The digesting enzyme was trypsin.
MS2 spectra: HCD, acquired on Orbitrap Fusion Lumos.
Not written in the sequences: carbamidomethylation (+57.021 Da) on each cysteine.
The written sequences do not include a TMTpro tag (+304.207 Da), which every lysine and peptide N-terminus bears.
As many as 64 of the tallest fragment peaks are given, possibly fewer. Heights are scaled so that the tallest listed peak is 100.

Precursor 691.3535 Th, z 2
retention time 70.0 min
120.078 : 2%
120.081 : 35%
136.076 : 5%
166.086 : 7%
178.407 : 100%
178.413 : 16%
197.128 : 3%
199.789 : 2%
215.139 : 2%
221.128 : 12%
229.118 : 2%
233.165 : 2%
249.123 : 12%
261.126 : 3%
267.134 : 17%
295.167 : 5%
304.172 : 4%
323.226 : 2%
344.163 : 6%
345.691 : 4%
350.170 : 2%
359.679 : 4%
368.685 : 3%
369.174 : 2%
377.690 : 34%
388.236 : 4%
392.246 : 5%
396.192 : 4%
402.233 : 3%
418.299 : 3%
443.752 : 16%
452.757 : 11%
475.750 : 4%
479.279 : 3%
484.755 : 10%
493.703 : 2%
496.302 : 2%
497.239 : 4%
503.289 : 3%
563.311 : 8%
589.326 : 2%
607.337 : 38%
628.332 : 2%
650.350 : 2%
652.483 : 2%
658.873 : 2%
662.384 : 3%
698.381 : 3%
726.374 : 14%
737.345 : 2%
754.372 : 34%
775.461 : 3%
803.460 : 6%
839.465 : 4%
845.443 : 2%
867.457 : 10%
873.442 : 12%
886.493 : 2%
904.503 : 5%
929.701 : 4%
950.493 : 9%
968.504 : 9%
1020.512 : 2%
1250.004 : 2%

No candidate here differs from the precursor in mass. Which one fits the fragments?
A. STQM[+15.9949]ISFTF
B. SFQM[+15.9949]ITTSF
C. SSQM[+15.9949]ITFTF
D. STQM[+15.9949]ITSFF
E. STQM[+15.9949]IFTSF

C

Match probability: 99%
Peak annotations: 120.081 is imm. F | 166.086 is y1 | 249.123 is y2-H2O | 267.134 is y2 | 350.170 is int(TFT) | 392.246 is b1 | 396.192 is y3-H2O | 479.279 is b2 | 497.239 is y4-H2O | 589.326 is b3-H2O | 607.337 is b3 | 628.332 is y5 | 726.374 is a4 | 737.345 is b4-NH3 | 754.372 is b4 | 803.460 is b5-CH4SO | 839.465 is a5 | 867.457 is b5 | 904.503 is b6-CH4SO | 950.493 is b6-H2O | 968.504 is b6